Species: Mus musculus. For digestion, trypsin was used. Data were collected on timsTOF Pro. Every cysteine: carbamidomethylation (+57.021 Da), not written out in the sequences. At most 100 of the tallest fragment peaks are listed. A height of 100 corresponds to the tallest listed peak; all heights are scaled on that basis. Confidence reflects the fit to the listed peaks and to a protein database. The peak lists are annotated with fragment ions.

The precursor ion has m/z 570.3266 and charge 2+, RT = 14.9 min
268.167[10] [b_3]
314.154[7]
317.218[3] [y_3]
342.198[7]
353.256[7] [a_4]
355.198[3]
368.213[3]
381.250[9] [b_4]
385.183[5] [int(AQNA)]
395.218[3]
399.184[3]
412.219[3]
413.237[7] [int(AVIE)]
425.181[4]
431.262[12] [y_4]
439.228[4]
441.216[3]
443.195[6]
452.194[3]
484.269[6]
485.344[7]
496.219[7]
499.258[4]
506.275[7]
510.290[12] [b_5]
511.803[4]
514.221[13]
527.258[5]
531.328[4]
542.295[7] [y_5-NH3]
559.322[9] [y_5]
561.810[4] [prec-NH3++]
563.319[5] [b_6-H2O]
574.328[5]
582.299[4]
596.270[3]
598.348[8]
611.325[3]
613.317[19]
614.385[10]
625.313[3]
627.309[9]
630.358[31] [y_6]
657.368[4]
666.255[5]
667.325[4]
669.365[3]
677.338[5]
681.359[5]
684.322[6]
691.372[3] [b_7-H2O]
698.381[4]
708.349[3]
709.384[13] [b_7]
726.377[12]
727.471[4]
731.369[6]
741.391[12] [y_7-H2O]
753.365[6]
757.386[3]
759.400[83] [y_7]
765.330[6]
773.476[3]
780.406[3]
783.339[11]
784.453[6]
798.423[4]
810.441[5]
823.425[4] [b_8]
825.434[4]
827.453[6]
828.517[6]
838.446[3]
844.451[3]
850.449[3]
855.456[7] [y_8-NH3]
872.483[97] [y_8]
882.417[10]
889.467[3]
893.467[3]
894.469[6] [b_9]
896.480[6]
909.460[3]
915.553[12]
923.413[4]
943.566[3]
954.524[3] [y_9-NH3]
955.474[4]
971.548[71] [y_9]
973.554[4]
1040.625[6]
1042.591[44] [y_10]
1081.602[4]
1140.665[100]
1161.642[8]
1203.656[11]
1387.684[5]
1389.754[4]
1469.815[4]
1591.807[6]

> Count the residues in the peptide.
11 amino acid residues.

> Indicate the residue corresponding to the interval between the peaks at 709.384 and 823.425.
The two peaks differ by 114.041; this matches asparagine (N), residue mass 114.043.

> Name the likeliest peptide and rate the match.
PAVIEAQNAVK (confidence 0.99)

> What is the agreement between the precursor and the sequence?
The m/z should be 570.3246 in theory, so the error is +3.5 ppm.

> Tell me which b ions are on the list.
b3, b4, b5, b7, b8 and b9.

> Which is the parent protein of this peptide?
Cytoplasmic dynein 1 heavy chain 1 (Dync1h1, Q9JHU4), residues 3285 to 3295.